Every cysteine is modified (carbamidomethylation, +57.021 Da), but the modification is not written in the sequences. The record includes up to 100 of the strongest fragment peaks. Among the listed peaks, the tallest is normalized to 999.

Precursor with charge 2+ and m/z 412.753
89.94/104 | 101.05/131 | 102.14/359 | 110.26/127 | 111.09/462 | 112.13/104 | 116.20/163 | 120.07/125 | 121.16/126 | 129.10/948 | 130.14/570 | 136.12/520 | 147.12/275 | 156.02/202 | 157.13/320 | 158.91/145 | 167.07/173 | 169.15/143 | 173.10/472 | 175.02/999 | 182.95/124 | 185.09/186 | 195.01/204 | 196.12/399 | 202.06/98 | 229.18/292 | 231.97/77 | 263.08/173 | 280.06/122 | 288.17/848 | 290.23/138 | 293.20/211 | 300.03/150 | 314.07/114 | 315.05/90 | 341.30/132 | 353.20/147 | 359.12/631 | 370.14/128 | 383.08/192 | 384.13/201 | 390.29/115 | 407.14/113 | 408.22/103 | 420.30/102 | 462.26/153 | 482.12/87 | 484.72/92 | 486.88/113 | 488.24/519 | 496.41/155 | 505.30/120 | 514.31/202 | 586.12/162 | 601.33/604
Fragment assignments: no assignments
Peptide: unknown
Neutral mass: 823.491 Da

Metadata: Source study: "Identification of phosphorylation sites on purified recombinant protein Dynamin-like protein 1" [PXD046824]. Material from Homo sapiens was analysed. SDS-PAGE gel bands reduced (TCEP), alkylated (iodoacetamide), in-gel trypsin digested; nanoAcquity UPLC on CSH C18, 60 min gradient; Orbitrap Fusion top-speed DDA, Orbitrap MS1 at 240,000, HCD with ion trap MS/MS. Recorded for this sample: material: purified recombinant Drp1 protein; extract: in-gel trypsin digest. Instrument: Orbitrap Fusion. Fragment masses are of low resolution, good to about 0.5 m/z.